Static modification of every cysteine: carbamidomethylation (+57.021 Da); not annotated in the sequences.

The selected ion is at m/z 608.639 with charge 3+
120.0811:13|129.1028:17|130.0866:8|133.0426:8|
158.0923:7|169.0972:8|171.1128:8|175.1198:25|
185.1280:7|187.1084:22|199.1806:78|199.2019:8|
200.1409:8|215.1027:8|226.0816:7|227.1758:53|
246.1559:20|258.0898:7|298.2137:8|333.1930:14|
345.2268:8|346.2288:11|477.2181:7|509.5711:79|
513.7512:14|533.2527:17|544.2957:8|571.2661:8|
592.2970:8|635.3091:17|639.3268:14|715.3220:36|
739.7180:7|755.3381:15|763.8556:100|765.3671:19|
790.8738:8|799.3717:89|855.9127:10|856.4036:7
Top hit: LIAPCKDCARPYGFR, 0.99
Mods: only the fixed ones
Molecular formula: C80H126N24O21S2
Calculated monoisotopic mass: 1822.8971 Da
Matched intensity: 77%
Bond coverage: 9 of 14
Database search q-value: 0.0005
Measured neutral mass: 1822.895 Da
Order taken from the database: C8-R10, P11-F14
Peak annotations: 120.0811 imm. F, 133.0426 imm. C(cam), 158.0923 y(1)-NH3, 169.0972 internal-AP, 175.1198 y(1), 185.1280 internal-IA, 199.1806 a(2), 227.1758 b(2), 258.0898 internal-PC, 298.2137 b(3), 333.1930 b(6)-H2O^2, 509.5711 y(12)^3, 513.7512 y(8)^2, 533.2527 y(13)^3, 571.2661 y(9)^2, 635.3091 y(10)^2, 639.3268 y(5), 715.3220 y(11)^2, 755.3381 y(12)-NH3^2, 763.8556 y(12)^2, 799.3717 y(13)^2, 855.9127 y(14)^2

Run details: Proteins were digested with trypsin. Data acquired on Q Exactive HF.